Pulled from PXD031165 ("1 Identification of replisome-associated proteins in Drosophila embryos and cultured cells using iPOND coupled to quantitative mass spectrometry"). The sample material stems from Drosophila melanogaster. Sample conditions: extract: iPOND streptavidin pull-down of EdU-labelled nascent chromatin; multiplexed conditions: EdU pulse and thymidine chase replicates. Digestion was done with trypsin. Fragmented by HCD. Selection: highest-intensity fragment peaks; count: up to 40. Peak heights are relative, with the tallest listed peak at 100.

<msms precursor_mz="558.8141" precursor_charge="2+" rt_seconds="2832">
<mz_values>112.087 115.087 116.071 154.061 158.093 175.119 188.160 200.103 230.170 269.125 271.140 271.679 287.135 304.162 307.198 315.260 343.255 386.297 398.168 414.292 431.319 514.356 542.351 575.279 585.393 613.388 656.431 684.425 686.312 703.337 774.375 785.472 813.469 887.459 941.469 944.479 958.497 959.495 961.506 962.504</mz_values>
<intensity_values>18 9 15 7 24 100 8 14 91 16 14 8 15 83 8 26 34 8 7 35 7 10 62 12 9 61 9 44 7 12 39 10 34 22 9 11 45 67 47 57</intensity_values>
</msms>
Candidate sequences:
1. (+229.16)-LAQAAEER	99%
Modified residues: a TMT 6/10/11-plex tag on the N-terminus
Chemical formula: C44[13C]4H82N13[15N]O16
Theoretical neutral mass: 1115.6138 Da
Mass error: -0.1 ppm
Bond coverage: 7 of 7
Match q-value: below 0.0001
Source protein: Eukaryotic translation initiation factor 3 subunit A (eIF3a, Q9VN25)
Protein's organism: Drosophila melanogaster
Measured neutral mass: 1115.614 Da
Order not fixed by the main ion series: none
Peak identities:
  175.119 y1
  230.170 cleaved tag
  304.162 y2
  542.351 b3
  613.388 b4
  684.425 b5
  774.375 y7
  414.292 b2
  813.469 b6
  343.255 b1
  315.260 a1
  158.093 y1-NH3
  112.087 imm R-NH3
  287.135 y2-NH3
  200.103 internal AQ
  271.140 internal AQA
  703.337 y6
  575.279 y5
  514.356 a3
  785.472 a6
  585.393 a4
  656.431 a5
  386.297 a2
  686.312 y6-NH3